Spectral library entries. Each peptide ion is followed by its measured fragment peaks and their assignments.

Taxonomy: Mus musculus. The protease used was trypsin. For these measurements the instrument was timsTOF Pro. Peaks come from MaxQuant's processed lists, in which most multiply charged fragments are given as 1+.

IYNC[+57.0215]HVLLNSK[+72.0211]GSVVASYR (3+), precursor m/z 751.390
(425.214 3.43) [y3]
(496.253 6.30) [y4]
(497.273 1.57)
(563.295 2.89) [y10(2+)]
(595.319 13.57) [y5]
(642.326 1.51)
(676.858 1.52) [y12(2+)]
(685.368 1.01)
(695.396 1.44)
(699.855 1.12)
(725.040 1.33)
(730.686 1.23)
(753.114 3.91)
(753.423 2.51)
(771.383 1.54) [b13-NH3(2+)]
(780.401 1.60)
(781.419 3.05) [y7]
(787.355 1.08) [b6]
(830.932 1.38)
(838.443 30.22) [y8]
(878.963 1.34) [b15(2+)]
(900.439 4.42) [b7]
(915.478 1.07)
(921.085 1.02)
(1009.483 1.16)
(1013.521 6.83) [b8]
(1015.531 1.61)
(1038.557 1.76) [y9]
(1071.010 1.03)
(1127.563 1.59) [b9]
(1215.610 2.88)
(1231.635 1.22)
(1239.642 4.53) [y11]
(1301.625 1.19)
(1353.730 4.82)
(1387.767 5.21)
(1396.710 3.44) [b11-H2O]
(1414.713 10.24) [b11]
(1456.721 1.04)
(1471.739 1.92) [b12]
(1501.008 2.36)
(1504.516 5.18)
(1506.468 1.10)
(1639.826 7.16) [b14-H2O]
(1657.834 5.58) [b14]
(1758.919 1.97)
(1804.801 2.04)
(1827.949 2.40) [b16]
(1976.019 3.24) [y17]
(2101.051 1.26)
(2217.098 2.25)
(2234.142 22.85)
(2240.066 2.07)
(2249.198 2.49)
(2251.890 2.66)
(2252.153 100.00) [prec]
(2257.115 6.40)
(2259.093 2.49)
(2262.048 1.08)
ID confidence: fairly confident, 90%

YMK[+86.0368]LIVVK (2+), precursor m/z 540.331
(219.114 2.16)
(267.117 7.24) [a2]
(295.111 1.10) [b2]
(314.215 2.06)
(326.241 1.29)
(329.225 1.18)
(347.182 1.47)
(393.274 2.20) [y6(2+)]
(413.312 1.14)
(441.303 1.43) [y4-NH3]
(449.795 1.52)
(452.289 1.45)
(458.335 9.96) [y4]
(458.801 2.73) [y7(2+)]
(460.254 1.63)
(491.316 2.22)
(497.310 4.69)
(509.242 13.21) [b3]
(512.383 1.92)
(532.172 1.85)
(532.324 4.33)
(532.813 2.47)
(571.417 25.02) [y5]
(595.345 1.05)
(605.381 1.16)
(617.400 2.23)
(621.358 1.23)
(622.331 6.70) [b4]
(639.439 2.96)
(657.396 1.46)
(671.409 2.51)
(704.428 1.51)
(707.424 2.45)
(720.112 1.14)
(726.161 1.37)
(735.408 10.30) [b5]
(761.418 1.10)
(768.549 2.70)
(771.482 1.29)
(785.551 81.01) [y6]
(788.577 2.38)
(793.509 1.24)
(817.449 1.27) [b6-NH3]
(820.468 1.24)
(834.481 2.07) [b6]
(835.491 3.52)
(838.509 1.13)
(843.575 9.45)
(888.493 1.53)
(898.576 2.72)
(899.594 1.09)
(916.596 35.86) [y7]
(1025.699 1.09)
(1061.647 4.54)
(1079.657 100.00) [prec]
ID confidence: fairly confident, 90%

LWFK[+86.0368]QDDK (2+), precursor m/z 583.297
(233.144 2.49)
(300.172 3.61) [b2]
(301.177 3.82)
(302.114 2.16)
(304.113 2.62)
(329.193 3.08)
(333.186 2.84)
(355.123 5.55)
(394.675 2.93)
(402.237 2.47)
(404.208 4.48)
(416.191 2.07)
(433.706 3.42)
(457.228 2.91)
(457.262 2.81)
(460.735 3.02)
(474.242 3.20)
(483.287 3.57)
(500.733 4.78)
(505.224 3.50) [y4]
(518.239 4.70) [y7-NH3(2+)]
(524.954 4.15)
(526.745 4.56)
(560.800 3.44)
(573.806 3.70)
(574.294 4.59) [prec-H2O(2+)]
(622.226 3.73)
(642.353 1.99)
(647.278 1.92)
(662.365 2.32)
(666.274 2.58)
(672.393 1.96)
(686.337 3.55)
(690.360 13.07)
(719.356 15.00) [y5]
(721.359 4.69)
(752.405 2.38)
(765.336 2.58)
(782.451 2.12)
(791.391 2.25)
(806.368 3.66)
(809.409 3.51)
(820.020 3.37)
(832.412 3.02)
(837.439 15.93)
(839.455 5.55)
(849.431 3.36)
(866.424 42.94) [y6]
(870.426 2.60)
(888.411 2.36)
(904.547 2.40)
(906.427 3.22)
(919.493 2.29)
(920.405 2.67)
(940.491 3.61)
(947.436 3.02)
(957.491 1.88)
(983.497 5.23)
(1019.485 2.51) [b7]
(1031.495 2.31)
(1052.505 4.79) [y7]
(1055.542 2.05)
(1165.589 100.00) [prec]
(1175.609 2.12)
ID confidence: fairly confident, 85%

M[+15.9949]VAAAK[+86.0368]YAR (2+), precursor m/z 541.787
(219.117 4.25) [a2]
(247.111 6.01) [b2]
(318.148 9.52) [b3]
(389.185 3.28) [b4]
(409.220 6.84) [y3]
(460.225 2.90) [b5]
(623.351 12.20) [y4]
(674.354 2.68) [b6]
(694.389 24.77) [y5]
(750.377 1.41)
(765.427 39.50) [y6]
(786.399 1.83)
(836.464 79.93) [y7]
(846.446 1.09)
(851.427 1.24)
(885.466 1.42)
(935.531 8.39) [y8]
(945.516 12.01)
(973.512 1.11)
(982.521 3.57)
(999.541 1.08)
(1018.571 26.17)
(1047.535 1.39)
(1064.553 4.55)
(1082.568 100.00) [prec]
ID confidence: fairly confident, 90%